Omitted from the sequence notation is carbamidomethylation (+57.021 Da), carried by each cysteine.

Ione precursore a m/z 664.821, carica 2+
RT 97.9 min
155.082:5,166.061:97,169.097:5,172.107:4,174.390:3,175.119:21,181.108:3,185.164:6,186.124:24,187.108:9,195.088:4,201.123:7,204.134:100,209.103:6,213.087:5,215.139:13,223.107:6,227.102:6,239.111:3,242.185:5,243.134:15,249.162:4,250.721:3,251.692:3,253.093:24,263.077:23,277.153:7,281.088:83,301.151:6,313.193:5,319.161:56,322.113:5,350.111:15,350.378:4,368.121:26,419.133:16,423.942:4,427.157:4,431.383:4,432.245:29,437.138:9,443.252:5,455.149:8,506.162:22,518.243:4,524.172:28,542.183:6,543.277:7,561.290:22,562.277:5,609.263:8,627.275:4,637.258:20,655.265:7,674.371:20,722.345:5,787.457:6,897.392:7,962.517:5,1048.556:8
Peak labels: 204.134 y2 +GK, 319.161 y3 +D, 432.245 y4 +L, 561.290 y5 +E, 674.371 y6 +L, 787.457 y7 +I, 1048.556 y10 +SSS, 166.061 b1 +[Formyl]-H, 281.088 b2 +D, 368.121 b3 +S, 455.149 b4 +S, 542.183 b5 +S, 655.265 b6 +I, 897.392 b8 +LE, 186.124 y2-H2O, 187.108 y2-NH3, 301.151 y3-H2O, 543.277 y5-H2O, 263.077 b2-H2O, 350.111 b3-H2O, 437.138 b4-H2O, 524.172 b5-H2O, 637.258 b6-H2O, 253.093 a2, 427.157 a4, 627.275 a6, 201.123 int. SI, 215.139 int. LE-CO, 243.134 int. LE, 443.252 int. SILE
Possible peptides: {"[Formyl]-HDSSSILELDGK": "90%"}
PTMs: formylation on the N-terminus
Molecular formula: C55H89N15O23
Bonds covered: 10 of 11
Protein match: Membrane-associated phosphatidylinositol transfer protein 2 (Pitpnm2, Q6ZPQ6)
Neutral mass: 1327.627 Da
Order not fixed by the main ion series: G11-K12

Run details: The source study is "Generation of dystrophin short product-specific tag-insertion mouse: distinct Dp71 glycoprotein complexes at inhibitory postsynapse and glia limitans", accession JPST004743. Sample from Mus musculus. Digestion protease: trypsin. Spectra were recorded on Q Exactive using HCD fragmentation.